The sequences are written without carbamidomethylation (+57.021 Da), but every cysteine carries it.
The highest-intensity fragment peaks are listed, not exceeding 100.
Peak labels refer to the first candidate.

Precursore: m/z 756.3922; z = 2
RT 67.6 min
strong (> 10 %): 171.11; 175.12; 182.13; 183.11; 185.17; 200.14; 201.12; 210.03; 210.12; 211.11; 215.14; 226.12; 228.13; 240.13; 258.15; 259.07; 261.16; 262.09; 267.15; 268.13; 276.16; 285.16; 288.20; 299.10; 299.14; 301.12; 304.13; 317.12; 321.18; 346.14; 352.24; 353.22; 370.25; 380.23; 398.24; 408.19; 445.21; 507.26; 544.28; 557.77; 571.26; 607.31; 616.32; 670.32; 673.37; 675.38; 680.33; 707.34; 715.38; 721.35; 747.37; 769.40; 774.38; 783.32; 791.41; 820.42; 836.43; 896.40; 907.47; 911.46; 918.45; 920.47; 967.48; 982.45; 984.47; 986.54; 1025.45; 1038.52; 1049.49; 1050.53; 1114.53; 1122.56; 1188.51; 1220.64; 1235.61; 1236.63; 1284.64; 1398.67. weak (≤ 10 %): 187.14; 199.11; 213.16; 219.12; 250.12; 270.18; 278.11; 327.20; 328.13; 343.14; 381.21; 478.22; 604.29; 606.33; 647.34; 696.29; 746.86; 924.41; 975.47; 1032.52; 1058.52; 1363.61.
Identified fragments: 261.16 = y2, 571.26 = y4, 670.32 = y5, 769.40 = y6, 1114.53 = y9, 557.77 = y9 2+, 1284.64 = y11, 228.13 = b2, 285.16 = b3, 398.24 = b4, 1050.53 = y9-CH4SO, 1220.64 = y11-CH4SO, 210.12 = b2-H2O, 211.11 = b2-NH3, 267.15 = b3-H2O, 268.13 = b3-NH3, 380.23 = b4-H2O, 381.21 = b4-NH3, 200.14 = a2, 370.25 = a4, 747.37 = precursor-H2O 2+, 270.18 = int VGI, 328.13 = int PTM(ox)-H2O, 346.14 = int PTM(ox), 445.21 = int PTM(ox)V, 544.28 = int PTM(ox)VV
Shortlist:
#1 QVGIPTM(ox)VVFM(diox)NK	probable
Mods: oxidation on M7 and dioxidation on M11
Chemical formula: C66H110N16O20S2
Calculated mass: 1510.7524 Da
Matched intensity: 39%
Bonds covered: 7 of 12
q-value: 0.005
Precursor neutral mass: 1510.770 Da

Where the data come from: Proteins were subjected to digestion with trypsin. Spectra from Q Exactive.